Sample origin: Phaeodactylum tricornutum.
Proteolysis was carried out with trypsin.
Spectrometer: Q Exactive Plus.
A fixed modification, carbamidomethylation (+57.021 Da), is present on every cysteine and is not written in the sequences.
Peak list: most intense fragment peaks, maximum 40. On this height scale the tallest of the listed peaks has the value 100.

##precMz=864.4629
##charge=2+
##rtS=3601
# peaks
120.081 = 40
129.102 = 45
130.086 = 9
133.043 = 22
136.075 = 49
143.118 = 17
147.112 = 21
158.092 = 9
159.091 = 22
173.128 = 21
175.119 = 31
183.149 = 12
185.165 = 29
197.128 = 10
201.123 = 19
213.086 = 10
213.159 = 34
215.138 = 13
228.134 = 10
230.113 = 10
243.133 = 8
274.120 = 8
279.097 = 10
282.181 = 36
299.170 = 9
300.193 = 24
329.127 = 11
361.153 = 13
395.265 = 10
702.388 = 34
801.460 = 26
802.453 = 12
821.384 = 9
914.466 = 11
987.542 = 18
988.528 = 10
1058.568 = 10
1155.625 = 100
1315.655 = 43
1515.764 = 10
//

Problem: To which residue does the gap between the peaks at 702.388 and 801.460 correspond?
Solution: The peaks are 99.072 apart, matching valine (V) with residue mass 99.068.

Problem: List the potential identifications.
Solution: IVSICPAWVGTNIAAR
Estimated confidence: 99%
Next best: none

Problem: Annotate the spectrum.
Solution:
175.119: y_1
702.388: y_7
801.460: y_8
987.542: y_9
1058.568: y_10
1155.625: y_11
1315.655: y_12
1515.764: y_14
213.159: b_2
300.193: b_3
158.092: y_1-NH3
282.181: b_3-H2O
395.265: b_4-H2O
185.165: a_2
173.128: int(SI-CO)
201.123: int(SI)
228.134: int(NI)
274.120: int(IC)
299.170: int(NIA)
329.127: int(CPA)
361.153: int(SIC)
133.043: imm(C(cam))
159.091: imm(W)

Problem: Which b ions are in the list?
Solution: b2 and b3.

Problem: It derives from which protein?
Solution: Uncharacterized protein (PTTT1_LOCUS5122, A0A8J9X353), residues 254 to 269.

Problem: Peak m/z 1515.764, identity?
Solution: The signal at m/z 1515.764 is annotated y_14: the last 14 residues (SICPAWVGTNIAAR), charge 1+.